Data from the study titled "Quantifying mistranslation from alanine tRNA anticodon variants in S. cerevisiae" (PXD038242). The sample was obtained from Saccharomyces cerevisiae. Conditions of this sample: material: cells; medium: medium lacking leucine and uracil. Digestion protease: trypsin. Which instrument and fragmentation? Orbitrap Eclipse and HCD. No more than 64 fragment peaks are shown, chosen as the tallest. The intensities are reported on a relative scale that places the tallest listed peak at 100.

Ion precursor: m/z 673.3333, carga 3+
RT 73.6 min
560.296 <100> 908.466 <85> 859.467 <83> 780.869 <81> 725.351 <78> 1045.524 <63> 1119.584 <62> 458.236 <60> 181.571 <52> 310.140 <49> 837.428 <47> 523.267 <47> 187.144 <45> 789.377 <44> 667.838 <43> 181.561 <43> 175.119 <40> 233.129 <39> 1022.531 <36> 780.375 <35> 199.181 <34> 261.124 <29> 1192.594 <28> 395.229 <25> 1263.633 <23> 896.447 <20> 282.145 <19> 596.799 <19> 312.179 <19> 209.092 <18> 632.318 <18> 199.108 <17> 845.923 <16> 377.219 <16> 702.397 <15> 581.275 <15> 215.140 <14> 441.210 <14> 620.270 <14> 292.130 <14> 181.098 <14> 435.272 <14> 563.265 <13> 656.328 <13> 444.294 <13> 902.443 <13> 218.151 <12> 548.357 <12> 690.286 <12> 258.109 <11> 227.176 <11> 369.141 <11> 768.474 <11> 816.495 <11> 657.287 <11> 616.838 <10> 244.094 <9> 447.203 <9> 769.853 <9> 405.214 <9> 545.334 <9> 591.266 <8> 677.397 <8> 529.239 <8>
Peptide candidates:
1) EPTLQDAAFHAC(+57.02)EIFIR, 0.99
Modifications: carbamidomethylation on C12 | Chemical formula: C90H136N24O27S | Precursor error: +2.6 ppm | Matched intensity: 50% | Bond coverage: 14 of 16 | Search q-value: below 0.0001 | From protein: Phosphatidylinositol 4-kinase STT4 (STT4, P37297) | Residues: 869-885 | Species: Saccharomyces cerevisiae | Observed mass: 2016.978 Da | Order not shown by the fragments: E1-P2, F15-I16
Peak identities: y1 at 175.12, internal TL-CO at 187.14, a2 at 199.11, b2-H2O at 209.09, internal TL at 215.14, internal QD at 244.09, internal DAA at 258.11, b3-H2O at 310.14, y3 at 435.27, y8++ at 523.27, y4 at 548.36, y9++ at 596.80, y10++ at 632.32, y11++ at 667.84, y5 at 677.40, y12++ at 725.35, y13-H2O++ at 780.38, y13-NH3++ at 780.87, y13++ at 789.38, y6 at 837.43, y14++ at 845.92, y15++ at 896.45, y7 at 908.47, y8 at 1045.52, y9 at 1192.59, y10 at 1263.63